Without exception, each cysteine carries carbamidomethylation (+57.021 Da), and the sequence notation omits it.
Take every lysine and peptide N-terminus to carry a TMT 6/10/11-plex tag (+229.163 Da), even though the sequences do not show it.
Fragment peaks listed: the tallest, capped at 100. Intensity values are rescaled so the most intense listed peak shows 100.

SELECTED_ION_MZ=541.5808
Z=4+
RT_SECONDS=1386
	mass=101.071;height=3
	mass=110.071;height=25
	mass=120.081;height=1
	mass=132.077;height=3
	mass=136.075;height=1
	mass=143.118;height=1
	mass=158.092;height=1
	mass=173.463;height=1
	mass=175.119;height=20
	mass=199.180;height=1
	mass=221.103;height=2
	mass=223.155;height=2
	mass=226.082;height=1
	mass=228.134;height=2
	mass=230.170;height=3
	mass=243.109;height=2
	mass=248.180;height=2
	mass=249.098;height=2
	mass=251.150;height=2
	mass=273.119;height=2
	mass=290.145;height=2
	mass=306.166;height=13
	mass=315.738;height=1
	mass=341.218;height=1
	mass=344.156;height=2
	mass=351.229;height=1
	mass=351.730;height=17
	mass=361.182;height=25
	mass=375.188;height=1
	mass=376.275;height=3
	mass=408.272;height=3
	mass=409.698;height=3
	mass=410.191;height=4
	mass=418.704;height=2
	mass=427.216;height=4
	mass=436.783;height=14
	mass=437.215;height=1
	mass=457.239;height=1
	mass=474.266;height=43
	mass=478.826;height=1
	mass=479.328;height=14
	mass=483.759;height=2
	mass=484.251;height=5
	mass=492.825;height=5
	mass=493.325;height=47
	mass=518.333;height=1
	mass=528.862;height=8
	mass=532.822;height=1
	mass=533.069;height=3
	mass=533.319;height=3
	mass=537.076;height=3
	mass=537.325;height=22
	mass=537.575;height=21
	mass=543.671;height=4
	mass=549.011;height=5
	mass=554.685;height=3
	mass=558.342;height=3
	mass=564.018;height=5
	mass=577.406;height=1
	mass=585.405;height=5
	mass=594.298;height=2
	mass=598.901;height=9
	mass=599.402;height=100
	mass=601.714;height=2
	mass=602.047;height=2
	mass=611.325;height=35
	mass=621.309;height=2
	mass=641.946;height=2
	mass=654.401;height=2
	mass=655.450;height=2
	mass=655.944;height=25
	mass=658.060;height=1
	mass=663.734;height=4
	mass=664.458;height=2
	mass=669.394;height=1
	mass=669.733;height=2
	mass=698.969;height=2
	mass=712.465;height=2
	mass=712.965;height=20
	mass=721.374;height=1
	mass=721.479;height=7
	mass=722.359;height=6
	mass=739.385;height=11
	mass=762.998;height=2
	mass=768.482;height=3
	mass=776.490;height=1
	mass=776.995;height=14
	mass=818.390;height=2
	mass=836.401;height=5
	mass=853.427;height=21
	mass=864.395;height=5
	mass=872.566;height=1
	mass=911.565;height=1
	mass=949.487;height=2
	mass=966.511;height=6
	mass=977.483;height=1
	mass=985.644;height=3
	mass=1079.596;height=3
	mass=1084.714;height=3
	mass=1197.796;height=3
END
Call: KDIGIVLINQHIADR
Posterior probability: 99%
Modified residues: only the fixed ones
Elemental formula: C91[13C]8H169N25[15N]2O26
Mass error: -0.0 ppm
Matched intensity: 80%
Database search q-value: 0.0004
Organism: Chaetomium thermophilum
Residues the ladder does not order: K1-D2
Matched peaks:
175.119: y1
290.145: y2
361.182: y3
474.266: y4
611.325: y5
306.166: y5^2
739.385: y6
853.427: y7
427.216: y7^2
966.511: y8
483.759: y8^2
1079.596: y9
351.730: b2^2
408.272: b3^2
872.566: b4
436.783: b4^2
985.644: b5
493.325: b5^2
1084.714: b6
1197.796: b7
599.402: b7^2
655.944: b8^2
712.965: b9^2
776.995: b10^2
564.018: b11^3
601.714: b12^3
663.734: b14^3
158.092: y1-17
273.119: y2-17
344.156: y3-17
457.239: y4-17
594.298: y5-17
721.374: y6-18
722.359: y6-17
836.401: y7-17
418.704: y7-17^2
949.487: y8-17
768.482: b10-17^2
537.076: precursor-18^4
537.325: precursor-17^4
223.155: int. HI-28
228.134: int. IN
243.109: int. NQ
251.150: int. HI
341.218: int. LIN
437.215: int. HIAD
101.071: immonium Q
110.071: immonium H
230.170: whole tag
537.575: precursor-17^4 isotope
602.047: b12^3 isotope

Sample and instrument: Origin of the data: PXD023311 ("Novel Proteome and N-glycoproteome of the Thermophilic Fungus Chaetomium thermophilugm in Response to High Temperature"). Species sampled: Thermochaetoides thermophila. Experimental condition: strain: CGMCC 3.17990; material: mycelium; medium: CCM medium; time: 3 days growth; temperature: 30, 50 and 55 °C mixed in one TMT set; fraction: 2. Protease used: trypsin. Fragmentation: HCD; instrument: Q Exactive Plus.